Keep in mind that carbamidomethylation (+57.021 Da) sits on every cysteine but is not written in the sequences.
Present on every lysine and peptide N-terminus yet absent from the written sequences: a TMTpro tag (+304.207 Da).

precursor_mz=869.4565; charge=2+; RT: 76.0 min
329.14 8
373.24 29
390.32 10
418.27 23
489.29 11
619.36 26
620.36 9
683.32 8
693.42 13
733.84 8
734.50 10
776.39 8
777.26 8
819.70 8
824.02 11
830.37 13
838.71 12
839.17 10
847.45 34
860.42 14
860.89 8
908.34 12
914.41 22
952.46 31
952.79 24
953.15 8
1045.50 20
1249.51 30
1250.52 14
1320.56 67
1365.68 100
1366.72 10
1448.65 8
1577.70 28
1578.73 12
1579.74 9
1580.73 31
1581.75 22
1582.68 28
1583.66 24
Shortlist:
1. IAGFHCFLDTPR	secure, 99%
Modified residues: only the fixed ones
Monoisotopic mass: 1736.8993 Da
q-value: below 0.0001
Residues the ladder does not order: G3-F4, C6-D9, P11-R12
What each peak is: {"373.24": "y3 +TPR", "908.34": "y7", "1045.50": "y8 +H", "1249.51": "y10 +GF", "1320.56": "y11 +A", "418.27": "b1 +I", "489.29": "b2 +A", "693.42": "b4 +GF", "830.37": "b5 +H", "1365.68": "b9", "683.32": "b9^2", "733.84": "b10^2 +T", "1448.65": "b10-18", "390.32": "a1", "860.42": "prec-18^2", "1250.52": "y10+i", "1366.72": "b9+i"}

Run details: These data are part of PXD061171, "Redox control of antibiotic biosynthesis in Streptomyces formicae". Species: Streptomyces formicae. Sample conditions: material: whole-cell biomass; medium: SFM agar; time: 5 days growth. The protease used was trypsin. Run on Orbitrap Eclipse, fragmented with CID. Fragment m/z values are accurate only to about 0.5.